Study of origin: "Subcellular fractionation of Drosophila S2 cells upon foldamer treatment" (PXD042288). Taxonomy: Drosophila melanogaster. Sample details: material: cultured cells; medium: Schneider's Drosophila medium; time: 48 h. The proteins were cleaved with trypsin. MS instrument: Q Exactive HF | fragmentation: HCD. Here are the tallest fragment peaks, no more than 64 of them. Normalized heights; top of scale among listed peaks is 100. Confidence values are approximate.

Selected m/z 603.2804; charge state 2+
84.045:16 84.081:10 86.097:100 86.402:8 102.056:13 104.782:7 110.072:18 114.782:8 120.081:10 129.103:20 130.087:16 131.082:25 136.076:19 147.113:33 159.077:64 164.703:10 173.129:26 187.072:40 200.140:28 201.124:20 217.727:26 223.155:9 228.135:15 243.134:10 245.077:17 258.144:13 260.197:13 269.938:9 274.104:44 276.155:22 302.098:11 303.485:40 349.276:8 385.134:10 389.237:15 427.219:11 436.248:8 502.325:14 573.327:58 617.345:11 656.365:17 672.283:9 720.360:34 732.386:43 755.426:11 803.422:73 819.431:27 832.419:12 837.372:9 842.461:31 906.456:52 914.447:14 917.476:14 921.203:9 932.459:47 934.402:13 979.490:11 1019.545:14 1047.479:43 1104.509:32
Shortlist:
* TGDEADDLLEK [99%]
Monoisotopic mass: 1204.5459 Da
Cleavages seen: 10 of 10
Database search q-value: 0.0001
Protein: Nuclear pore complex protein Nup50 (Nup50, Q7K0D8)
Organism: Drosophila melanogaster
Neutral mass: 1204.546 Da
Order not fixed by the main ion series: none
Fragment annotation: 84.045 (imm E-H2O); 84.081 (imm K-NH3); 86.097 (imm L/I); 102.056 (imm E); 129.103 (y1-H2O); 130.087 (y1-NH3); 131.082 (a2); 147.113 (y1); 159.077 (b2); 243.134 (internal-LE); 245.077 (internal-DE); 258.144 (y2-H2O); 274.104 (b3); 276.155 (y2); 302.098 (internal-GDE); 385.134 (b4-H2O); 389.237 (y3); 502.325 (y4); 617.345 (y5); 732.386 (y6); 803.422 (y7); 914.447 (y8-H2O); 932.459 (y8); 1047.479 (y9); 1104.509 (y10)
Likely co-fragmented peptide: GELSVM(ox)PSEIK (2+), giving 187.072 (b2); 260.197 (y2); 573.327 (y5); 720.360 (y6); 819.431 (y7); 906.456 (y8); 1019.545 (y9)